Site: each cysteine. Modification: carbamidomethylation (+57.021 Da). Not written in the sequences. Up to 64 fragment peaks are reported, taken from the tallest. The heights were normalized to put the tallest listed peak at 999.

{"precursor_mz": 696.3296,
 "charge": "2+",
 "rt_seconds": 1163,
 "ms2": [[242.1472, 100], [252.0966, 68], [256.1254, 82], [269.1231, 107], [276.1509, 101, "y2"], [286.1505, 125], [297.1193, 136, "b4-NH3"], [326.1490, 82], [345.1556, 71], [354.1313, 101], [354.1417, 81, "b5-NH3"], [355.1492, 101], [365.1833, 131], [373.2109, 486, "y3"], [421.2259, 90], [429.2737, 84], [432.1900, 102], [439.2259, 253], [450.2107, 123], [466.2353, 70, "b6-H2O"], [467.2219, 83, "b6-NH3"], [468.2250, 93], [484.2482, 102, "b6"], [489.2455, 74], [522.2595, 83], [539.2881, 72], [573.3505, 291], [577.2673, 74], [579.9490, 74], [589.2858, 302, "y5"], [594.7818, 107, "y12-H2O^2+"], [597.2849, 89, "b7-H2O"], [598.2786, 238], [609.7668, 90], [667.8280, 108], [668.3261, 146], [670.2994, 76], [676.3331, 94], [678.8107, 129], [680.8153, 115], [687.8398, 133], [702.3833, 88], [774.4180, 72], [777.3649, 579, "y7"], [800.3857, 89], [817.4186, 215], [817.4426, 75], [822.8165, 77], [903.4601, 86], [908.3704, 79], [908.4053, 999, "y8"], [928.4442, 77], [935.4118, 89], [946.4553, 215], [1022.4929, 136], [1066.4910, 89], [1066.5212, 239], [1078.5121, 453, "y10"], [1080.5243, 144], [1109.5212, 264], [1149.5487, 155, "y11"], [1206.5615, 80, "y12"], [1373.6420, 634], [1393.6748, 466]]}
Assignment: ANGAGIMSTTDPEK [0.99]
Precursor mass error: +3.4 ppm; Share of listed intensity explained: 37%; Protein's organism: Brucella abortus; Neutral mass: 1390.645 Da; Stretches of unproven order: A1-N2, G5-I6, S8-T9, T10-D11, E13-K14

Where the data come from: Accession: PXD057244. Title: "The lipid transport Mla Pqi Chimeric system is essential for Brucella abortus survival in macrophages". Sample from Brucella abortus. Recorded for this sample: material: cell lysate; extract: Strep-tag affinity pull-down of MpcA (MagStrep XT beads). Peptides were produced with trypsin as the protease. Mass spectrometer: timsTOF Pro.